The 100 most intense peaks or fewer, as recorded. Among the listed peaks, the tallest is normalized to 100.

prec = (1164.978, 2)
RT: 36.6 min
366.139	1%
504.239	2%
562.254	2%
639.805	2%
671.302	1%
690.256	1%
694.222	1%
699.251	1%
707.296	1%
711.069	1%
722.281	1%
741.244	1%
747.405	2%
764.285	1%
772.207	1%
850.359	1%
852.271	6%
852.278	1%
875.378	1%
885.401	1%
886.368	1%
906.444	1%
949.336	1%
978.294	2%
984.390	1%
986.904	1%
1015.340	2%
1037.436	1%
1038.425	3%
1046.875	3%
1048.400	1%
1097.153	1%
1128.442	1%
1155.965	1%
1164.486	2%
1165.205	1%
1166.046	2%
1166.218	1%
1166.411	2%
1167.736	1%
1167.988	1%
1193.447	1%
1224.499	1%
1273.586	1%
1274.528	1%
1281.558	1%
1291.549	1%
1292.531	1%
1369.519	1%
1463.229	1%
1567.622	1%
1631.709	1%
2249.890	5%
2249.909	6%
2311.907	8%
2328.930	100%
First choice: C[Carbamidomethyl]LSC[Carbamidomethyl]GC[Carbamidomethyl]NPVGSVSTQC[Carbamidomethyl]DNTGR (probable, 90%)
Molecular formula: C87H145N31O36S4
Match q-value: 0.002
Stretches of unproven order: C1-N7, G10-V12, S13-Q15, D17-R21
Annotated peaks: {"2328.930": "parent", "1038.425": "y9", "562.254": "y5", "852.278": "b7", "1155.965": "parent-H2O 2+", "1048.400": "b9", "722.281": "y6", "1281.558": "y12", "949.336": "b8"}

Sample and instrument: The protease here was trypsin. Measurements were performed with timsTOF Pro as the instrument.